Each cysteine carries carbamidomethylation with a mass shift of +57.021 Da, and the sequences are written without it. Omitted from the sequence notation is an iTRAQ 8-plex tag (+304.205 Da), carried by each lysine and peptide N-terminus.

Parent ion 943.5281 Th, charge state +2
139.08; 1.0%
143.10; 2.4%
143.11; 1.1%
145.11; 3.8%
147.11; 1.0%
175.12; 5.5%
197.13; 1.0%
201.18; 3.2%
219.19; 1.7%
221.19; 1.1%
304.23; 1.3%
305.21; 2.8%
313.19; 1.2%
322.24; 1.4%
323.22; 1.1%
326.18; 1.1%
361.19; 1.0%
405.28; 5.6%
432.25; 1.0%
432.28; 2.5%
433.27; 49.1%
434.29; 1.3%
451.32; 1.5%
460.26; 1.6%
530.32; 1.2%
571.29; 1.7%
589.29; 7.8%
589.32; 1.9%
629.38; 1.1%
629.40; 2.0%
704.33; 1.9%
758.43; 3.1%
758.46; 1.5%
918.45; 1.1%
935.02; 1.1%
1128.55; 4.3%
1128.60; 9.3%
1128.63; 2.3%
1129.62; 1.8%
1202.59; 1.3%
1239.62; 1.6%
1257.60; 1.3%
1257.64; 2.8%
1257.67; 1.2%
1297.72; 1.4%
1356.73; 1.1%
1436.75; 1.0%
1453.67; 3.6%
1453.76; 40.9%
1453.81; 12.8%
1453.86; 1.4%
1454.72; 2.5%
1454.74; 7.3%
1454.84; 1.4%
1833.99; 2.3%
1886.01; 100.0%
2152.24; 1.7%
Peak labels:
175.12,y_1
197.13,int(PV)
305.21,tag ion
361.19,y_3
405.28,a_1
433.27,b_1
460.26,y_4
530.32,b_2
571.29,y_5-H2O
589.29,y_5
629.40,b_3
704.33,y_6
758.43,b_4
918.45,y_8
1128.60,y_10
1239.62,y_11-H2O
1257.64,y_11
1297.72,b_9
1436.75,y_13-NH3
1453.76,y_13
1886.01,precursor
Candidates, best first:
1. QPVEPLTLDEVADR - 0.99
Modifications: only the fixed ones
Theoretical neutral mass: 1885.0100 Da
Bond coverage: 10 of 13
Species: Arachis hypogaea
Neutral mass: 1885.042 Da
Order not shown by the fragments: P5-L6, T7-L8, A12-D13

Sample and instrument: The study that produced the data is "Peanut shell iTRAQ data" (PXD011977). The sample was taken from Arachis hypogaea. Recorded for this sample: run type: fraction series; material: shell; extract: high-pH reversed-phase peptide fraction; itraq channels: mixed treatment conditions. Digestion of the proteins employed trypsin. Analysis was carried out on TripleTOF 5600.